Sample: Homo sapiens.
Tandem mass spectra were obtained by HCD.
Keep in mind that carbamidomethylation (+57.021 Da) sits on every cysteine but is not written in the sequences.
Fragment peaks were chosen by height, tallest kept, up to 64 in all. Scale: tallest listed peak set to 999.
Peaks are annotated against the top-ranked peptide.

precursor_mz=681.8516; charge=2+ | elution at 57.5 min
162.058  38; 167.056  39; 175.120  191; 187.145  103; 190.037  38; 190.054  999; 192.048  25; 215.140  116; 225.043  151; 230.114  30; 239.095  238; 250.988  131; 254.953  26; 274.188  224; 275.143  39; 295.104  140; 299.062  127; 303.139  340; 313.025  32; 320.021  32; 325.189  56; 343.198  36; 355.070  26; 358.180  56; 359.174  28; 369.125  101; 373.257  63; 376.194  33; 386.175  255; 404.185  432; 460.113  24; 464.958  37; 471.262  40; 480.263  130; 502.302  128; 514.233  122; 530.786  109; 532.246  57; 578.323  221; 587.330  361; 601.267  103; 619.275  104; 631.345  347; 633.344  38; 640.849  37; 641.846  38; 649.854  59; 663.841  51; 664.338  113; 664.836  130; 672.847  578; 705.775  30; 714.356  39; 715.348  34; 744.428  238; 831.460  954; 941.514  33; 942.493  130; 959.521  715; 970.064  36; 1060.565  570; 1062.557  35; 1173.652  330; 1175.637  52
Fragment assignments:
- b1, 190.054
- y7, 831.460
- y8, 959.521
- parent-H2O++, 672.847
- y9, 1060.565
- b3, 404.185
- y10++, 587.330
- y5, 631.345
- b2, 303.139
- y10, 1173.652
- b3-H2O, 386.175
- y6, 744.428
- y2, 274.188
- y10-H2O++, 578.323
- y1, 175.120
- y8++, 480.263
- y8-NH3, 942.493
- y4, 502.302
- b4-H2O, 514.233
- int(LT), 215.140
- y9++, 530.786
- b5, 619.275
- int(LT-CO), 187.145
- b5-H2O, 601.267
- y3, 373.257
- parent-CH4SO++, 649.854
- b4, 532.246
- int(LTQ-H2O), 325.189
- y8-H2O++, 471.262
- a2, 275.143
- b6-H2O, 714.356
- a1, 162.058
- int(LTQ), 343.198
- y8-H2O, 941.514
- a3, 376.194
- int(TQ), 230.114
Best match: [Acetyl]-M[Oxidation]LTQSLEEVVR (secure)
Mods: acetylation on the N-terminus and oxidation on M1
Monoisotopic mass: 1361.6861 Da
Mass error: +1.9 ppm
Backbone bonds with an ion: 10 of 10
Protein match: Ninein-like protein (NINL, Q9Y2I6)
Taxon: Homo sapiens
Precursor neutral mass: 1361.689 Da
Stretches of unproven order: none